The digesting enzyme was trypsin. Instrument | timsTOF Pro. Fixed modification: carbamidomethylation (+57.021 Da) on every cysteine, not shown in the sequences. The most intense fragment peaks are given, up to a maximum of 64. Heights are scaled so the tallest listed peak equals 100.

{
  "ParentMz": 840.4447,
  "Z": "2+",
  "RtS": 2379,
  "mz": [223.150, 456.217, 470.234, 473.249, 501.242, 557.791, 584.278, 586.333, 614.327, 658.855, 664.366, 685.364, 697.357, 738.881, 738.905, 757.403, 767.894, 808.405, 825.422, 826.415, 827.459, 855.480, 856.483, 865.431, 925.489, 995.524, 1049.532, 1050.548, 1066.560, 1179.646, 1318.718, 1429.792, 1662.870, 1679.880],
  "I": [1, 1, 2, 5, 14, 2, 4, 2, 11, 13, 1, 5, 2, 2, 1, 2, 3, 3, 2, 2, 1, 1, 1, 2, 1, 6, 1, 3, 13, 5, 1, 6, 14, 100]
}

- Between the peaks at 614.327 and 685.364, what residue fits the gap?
  For a gap of 71.037, the match is alanine (A), with residue mass 71.037.

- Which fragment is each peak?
  y(4) 470.23, a(4) 473.25, b(4) 501.24, y(5) 584.28, a(5) 586.33, b(5) 614.33, y(12)^2+ 658.86, b(6) 685.36, y(6) 697.36, b(13)^2+ 738.88, y(7) 825.42, y(9) 995.52, y(10)-NH3 1049.53, y(10) 1066.56, y(11) 1179.65, y(13) 1429.79, precursor 1679.88

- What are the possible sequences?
  - SYLHIAAVQLNHEGK - almost certain

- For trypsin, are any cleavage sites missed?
  It has none.

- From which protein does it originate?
  Uncharacterized protein isoform X1 (LOC106560505, A0ABM3CBG6, Salmo salar), residues 75 to 89.

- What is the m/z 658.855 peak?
  The ion y(12)^2+ gives the peak at m/z 658.855; it corresponds to the last 12 residues (HIAAVQLNHEGK), charge 2+.

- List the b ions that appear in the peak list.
  b4, b5, b6 and b13.